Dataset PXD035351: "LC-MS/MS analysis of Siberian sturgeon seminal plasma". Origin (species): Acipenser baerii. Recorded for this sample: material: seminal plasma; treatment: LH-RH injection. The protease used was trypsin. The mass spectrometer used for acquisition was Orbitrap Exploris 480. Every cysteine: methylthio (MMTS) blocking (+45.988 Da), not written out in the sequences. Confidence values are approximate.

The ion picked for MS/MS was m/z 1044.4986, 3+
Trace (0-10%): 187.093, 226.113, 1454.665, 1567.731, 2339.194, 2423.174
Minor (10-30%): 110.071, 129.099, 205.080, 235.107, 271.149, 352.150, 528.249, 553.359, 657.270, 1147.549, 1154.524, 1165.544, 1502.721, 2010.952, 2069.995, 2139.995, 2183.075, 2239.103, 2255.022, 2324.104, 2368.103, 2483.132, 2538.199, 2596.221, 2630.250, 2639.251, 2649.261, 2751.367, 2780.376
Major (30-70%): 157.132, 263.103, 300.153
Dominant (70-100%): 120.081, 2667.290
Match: ALDLDALDNSHPIEVNVGHPSEVDEIFDA (high)
Molecular formula: C136H207N35O50
Share of listed intensity explained: 59%
Measured neutral mass: 3130.474 Da
Residues the ladder does not order: A1-D3, L4-H11, P12-H19, P20-E22, D28-A29
Labelled peaks: {"110.071": "imm(H)", "120.081": "imm(F)", "157.132": "a2", "205.080": "y2", "235.107": "int FD-28", "263.103": "int FD", "300.153": "b3", "352.150": "y3", "657.270": "int PSEVDE", "1147.549": "b11-18", "1165.544": "b11", "2010.952": "b19", "2324.104": "b22", "2423.174": "b23", "2538.199": "b24", "2639.251": "a25", "2649.261": "b25-18", "2667.290": "b25"}